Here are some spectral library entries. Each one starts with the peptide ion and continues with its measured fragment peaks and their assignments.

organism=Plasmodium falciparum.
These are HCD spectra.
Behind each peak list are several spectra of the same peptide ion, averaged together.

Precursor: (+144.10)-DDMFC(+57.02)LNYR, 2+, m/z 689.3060
110.071: 0.16
129.102: 0.07
130.064: 0.11
136.076: 0.40 [Imm-Y]
145.107: 0.20 [cleaved tag]
158.092: 0.08 [y1-NH3]
175.118: 0.11 [y1]
183.148: 0.09
188.150: 0.07
210.025: 0.16
211.144: 0.10
260.137: 0.14 [b1]
291.216: 1.00
301.200: 0.10
348.236: 0.30
375.163: 0.64 [b2]
390.284: 0.67
392.263: 0.07
402.246: 0.07
404.298: 0.14
405.258: 0.26
416.226: 0.08
438.284: 0.09
452.225: 0.13 [y3]
454.279: 0.09
461.320: 0.45
498.341: 0.29
501.315: 0.16
503.368: 0.51
504.328: 0.09
506.204: 0.23 [b3]
534.303: 0.21
537.244: 0.08
565.310: 0.13 [y4]
590.292: 0.08
609.287: 0.09
613.306: 0.09
616.452: 0.13
625.278: 0.15 [a4]
646.420: 0.10
647.384: 0.29
653.271: 0.17 [b4]
657.404: 0.10
667.372: 0.09
668.282: 0.09
674.403: 0.09
680.300: 0.10 [prec-H2O(2+)]
680.377: 0.09
701.392: 0.08
713.393: 0.09
713.507: 0.51
722.295: 0.11
725.340: 0.32 [y5]
743.443: 0.17
810.451: 0.08
813.302: 0.09 [b5]
814.480: 0.24
822.458: 0.12
867.470: 0.17
872.406: 0.26 [y6]
913.549: 0.12
938.508: 0.10
1003.451: 0.26 [y7]
1118.474: 0.09 [y8]
Confidence: secure

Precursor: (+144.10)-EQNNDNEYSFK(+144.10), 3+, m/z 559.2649
102.055: 0.16 [Imm-E]
136.075: 0.92 [Imm-Y]
145.863: 0.05
156.780: 0.05
173.648: 0.05
177.800: 0.06
203.933: 0.05
215.662: 0.06
232.863: 0.06
238.026: 0.06
272.252: 0.05
291.213: 0.45 [y1]
340.097: 0.06
344.428: 0.06
349.117: 0.06
390.503: 0.07
400.803: 0.06
402.213: 0.07 [b2]
414.015: 0.05
423.623: 0.05
438.280: 0.36 [y2]
442.449: 0.05
477.685: 0.07
494.704: 0.30
509.755: 0.11
516.250: 0.12 [b3]
525.313: 1.00 [y3]
545.217: 0.08
547.585: 0.11
597.230: 0.06
602.289: 0.14 [a4]
630.288: 0.22 [b4]
670.362: 0.10 [y4-H2O]
688.374: 0.58 [y4]
689.652: 0.06
708.263: 0.08
710.268: 0.08
745.317: 0.34 [b5]
842.338: 0.09 [b6-NH3]
859.363: 0.21 [b6]
927.305: 0.07
960.419: 0.08 [a7]
988.407: 0.53 [b7]
1124.152: 0.06
1215.233: 0.06
1267.292: 0.08
Confidence: secure

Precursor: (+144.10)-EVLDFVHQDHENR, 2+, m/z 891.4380
110.072: 0.19 [Imm-H]
129.103: 0.15
136.076: 0.11
145.109: 0.37 [cleaved tag]
147.113: 0.08
175.120: 0.17 [y1]
195.077: 0.42
204.136: 0.10
228.184: 0.12
246.158: 0.25 [a1]
259.154: 0.33
274.153: 0.76 [b1]
280.167: 0.08
289.163: 0.35 [y2]
291.216: 0.99
344.243: 0.08
345.228: 0.13 [a2]
361.185: 0.07
372.239: 0.19
373.222: 0.47 [b2]
387.238: 0.13
404.300: 0.17
405.261: 0.12
406.242: 0.12
458.312: 0.13 [a3]
486.307: 0.38 [b3]
487.265: 0.23
488.305: 0.20
496.254: 0.10
504.277: 0.07
517.385: 0.09
520.287: 0.13
524.251: 0.11
538.238: 0.10 [y4-NH3]
555.266: 1.00 [y4]
593.271: 0.31
600.349: 0.10
601.335: 0.90 [b4]
611.282: 0.16
615.324: 0.19
646.312: 0.21
670.292: 0.17 [y5]
692.339: 0.17
720.409: 0.16 [a5]
736.337: 0.12
748.404: 0.46 [b5]
759.399: 0.09
798.352: 0.17 [y6]
847.476: 0.16 [b6]
848.493: 0.11 [b6 M+1]
849.476: 0.07
874.476: 0.07
882.434: 0.13 [prec-H2O(2+)]
918.383: 0.09 [y7-NH3]
935.411: 0.62 [y7]
1005.512: 0.08
1023.508: 0.14
1034.479: 0.21 [y8]
1054.500: 0.15
1181.548: 0.37 [y9]
1296.573: 0.31 [y10]
1409.665: 0.14 [y11]
1508.729: 0.09 [y12]
1637.774: 0.14
Confidence: secure

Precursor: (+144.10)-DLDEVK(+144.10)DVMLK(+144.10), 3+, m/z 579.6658
110.072: 0.06
127.087: 0.05
129.103: 0.09
136.076: 0.06
145.110: 0.43 [cleaved tag]
147.114: 0.03
173.057: 0.02
175.120: 0.07
188.152: 0.42
201.125: 0.11 [int(LD-CO)]
215.104: 0.03 [int(DV)]
228.184: 0.13
229.120: 0.08 [int(LD)]
230.199: 0.02
245.078: 0.06 [int(DE)]
246.195: 0.05
260.138: 0.70 [b1]
260.198: 0.03
269.126: 0.02
289.213: 0.03
291.217: 1.00 [y1]
301.201: 0.09
344.148: 0.06 [int(DEV)]
345.228: 0.06 [a2]
358.163: 0.03 [int(LDE)]
388.234: 0.07 [int(K(+144.10)D)]
390.250: 0.03
404.302: 0.48 [y2]
416.230: 0.03
480.787: 0.05
487.304: 0.06 [int(VK(+144.10)D)]
488.251: 0.42 [b3]
494.785: 0.11 [b6(2+)]
501.319: 0.03 [int(EVK(+144.10))]
511.324: 0.14 [y6(2+)]
535.344: 0.25 [y3]
551.298: 0.05
551.800: 0.06
552.299: 0.55 [b7(2+)]
558.351: 0.04
560.858: 0.16 [y7(2+)]
571.345: 0.02
587.836: 0.03
589.299: 0.03 [a4]
601.834: 0.12 [b8(2+)]
616.353: 0.05 [int(DEVK(+144.10))]
616.374: 0.05 [y8-H2O(2+)]
616.876: 0.05 [y8-H2O(2+) M+1]
617.295: 0.17 [b4]
625.380: 0.13 [y8(2+)]
634.413: 0.20 [y4]
667.352: 0.04 [b9(2+)]
682.894: 0.06 [y9(2+)]
716.362: 0.04 [b5]
731.373: 0.03
739.437: 0.08 [y10(2+)]
749.440: 0.12 [y5]
796.450: 0.03
796.950: 0.22
844.459: 0.07
877.536: 0.05
959.484: 0.08
976.606: 0.03
1058.557: 0.03
Confidence: secure

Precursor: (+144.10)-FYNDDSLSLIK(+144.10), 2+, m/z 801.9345
110.072: 0.22
127.087: 0.04
129.103: 0.04
133.043: 0.02
136.076: 0.16 [Imm-Y]
145.109: 0.61 [cleaved tag]
157.098: 0.02
158.056: 0.06
163.087: 0.03
173.129: 0.03 [int(SL-CO)]
175.119: 0.10
188.151: 0.06
191.082: 0.04
200.140: 0.03
201.124: 0.05 [int(SL)]
216.146: 0.09
228.135: 0.06
228.182: 0.09
230.078: 0.03 [int(ND)]
244.093: 0.03
246.194: 0.04
251.151: 0.03
264.183: 0.10 [a1]
270.145: 0.03
289.098: 0.03
291.216: 1.00 [y1]
292.178: 0.20 [b1]
301.201: 0.04
329.231: 0.04
346.119: 0.12
348.237: 0.18
378.248: 0.13
388.269: 0.15
404.300: 0.31 [y2]
405.259: 0.03
444.259: 0.12
445.291: 0.08
455.241: 0.04 [b2]
459.270: 0.04
477.161: 0.03
477.281: 0.04
517.385: 0.10 [y3]
521.285: 0.03
544.360: 0.04
558.303: 0.12
569.286: 0.05 [b3]
591.325: 0.07
604.417: 0.13 [y4]
631.369: 0.03
662.328: 0.09
671.388: 0.07
684.313: 0.10 [b4]
704.409: 0.03
717.502: 0.03 [y5]
799.342: 0.09 [b5]
804.534: 0.06 [y6]
818.452: 0.04
868.363: 0.04 [b6-H2O]
886.372: 0.07 [b6]
919.562: 0.03 [y7]
980.558: 0.04
1023.561: 0.03
1068.479: 0.05 [b8-H2O]
1458.771: 0.02
Confidence: secure

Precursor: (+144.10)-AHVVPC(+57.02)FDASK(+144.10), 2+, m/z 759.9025
110.071: 0.16 [Imm-H]
136.076: 0.05
145.108: 0.14 [cleaved tag]
173.521: 0.09
175.119: 0.07
209.139: 0.04 [int(HV-CO)]
216.147: 0.05 [b1]
228.183: 0.05
237.135: 0.06 [int(HV)]
258.090: 0.03 [int(PC(+57.02))]
288.203: 0.08
291.216: 0.20 [y1]
318.193: 0.04
325.211: 0.07 [a2]
336.203: 0.04 [int(HVV)]
353.206: 0.39 [b2]
378.248: 0.12 [y2]
417.307: 0.20
424.280: 0.10 [a3]
449.284: 0.27 [y3]
452.275: 0.58 [b3]
502.396: 0.05
503.400: 0.07
520.185: 0.03 [int(PC(+57.02)FD)]
523.351: 0.05 [a4]
530.390: 0.20
531.393: 0.27
551.343: 0.28 [b4]
564.310: 0.06 [y4]
600.330: 0.13
643.475: 0.06
653.705: 0.03
654.049: 0.05
699.343: 0.02
711.381: 0.06 [y5]
728.364: 0.03
871.413: 0.08 [y6]
877.455: 0.02
950.453: 0.05 [y7-H2O]
966.458: 0.02
967.458: 0.03
968.464: 1.00 [y7]
1067.531: 0.27 [y8]
1166.602: 0.11 [y9]
1174.571: 0.03
1374.699: 0.08
Confidence: secure